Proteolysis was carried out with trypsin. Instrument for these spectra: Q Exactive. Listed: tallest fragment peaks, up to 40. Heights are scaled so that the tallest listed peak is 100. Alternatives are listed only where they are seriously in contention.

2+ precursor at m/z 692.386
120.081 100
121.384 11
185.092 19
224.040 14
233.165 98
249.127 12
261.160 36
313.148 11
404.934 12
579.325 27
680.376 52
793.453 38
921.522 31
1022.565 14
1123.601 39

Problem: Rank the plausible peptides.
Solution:
1. IFTTQLTGIFSR 0.99

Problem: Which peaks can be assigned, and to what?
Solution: 579.325 y5+ | 680.376 y6+ | 793.453 y7+ | 921.522 y8+ | 1022.565 y9+ | 1123.601 y10+ | 261.160 b2+ | 233.165 a2+ | 120.081 Imm-F

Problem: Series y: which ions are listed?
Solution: y5, y6, y7, y8, y9 and y10.

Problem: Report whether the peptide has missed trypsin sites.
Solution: No, none.

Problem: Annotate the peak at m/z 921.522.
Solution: The signal at m/z 921.522 corresponds to y8+, namely the last 8 residues (QLTGIFSR), charge 1+.